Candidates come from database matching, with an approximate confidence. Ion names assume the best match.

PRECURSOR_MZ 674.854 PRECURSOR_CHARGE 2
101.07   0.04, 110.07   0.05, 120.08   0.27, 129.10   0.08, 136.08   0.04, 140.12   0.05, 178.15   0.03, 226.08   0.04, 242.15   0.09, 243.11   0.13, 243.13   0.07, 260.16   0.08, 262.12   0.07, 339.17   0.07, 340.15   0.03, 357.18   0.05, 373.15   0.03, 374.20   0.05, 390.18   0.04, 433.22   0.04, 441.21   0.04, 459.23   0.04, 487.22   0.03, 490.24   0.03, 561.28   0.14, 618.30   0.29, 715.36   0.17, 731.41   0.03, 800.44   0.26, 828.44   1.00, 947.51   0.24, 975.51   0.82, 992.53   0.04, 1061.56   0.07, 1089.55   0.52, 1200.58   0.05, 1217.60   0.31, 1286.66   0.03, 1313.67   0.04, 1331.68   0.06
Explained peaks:
260.16 → y2
374.20 → y3
731.41 → y6
433.22 → b3
490.24 → b4
561.28 → b5
618.30 → b6
715.36 → b7
828.44 → b8
975.51 → b9
1089.55 → b10
1217.60 → b11
242.15 → y2-H2O
243.13 → y2-NH3
357.18 → y3-NH3
1200.58 → b11-NH3
800.44 → a8
947.51 → a9
1061.56 → a10
243.11 → int NQ
262.12 → int FN
390.18 → int FNQ
101.07 → imm. Q
120.08 → imm. F
Best candidate: REFGAGPLFNQI
Conf.: confident, 99%
Lower-ranked matches: n/a
Formula: C62H93N17O17
Calculated mass: 1347.6935 Da
Share of listed intensity explained: 87%
Bonds covered: 9 of 11
Protein match: Splicing factor 3B subunit 1 (SF3B1, O75533)
Location: 524-535
Neutral mass: 1347.693 Da

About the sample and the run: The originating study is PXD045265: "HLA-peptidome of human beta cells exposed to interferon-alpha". Sample: Homo sapiens. Proteolytic digestion was not part of the sample preparation. MS instrument: Q Exactive HF.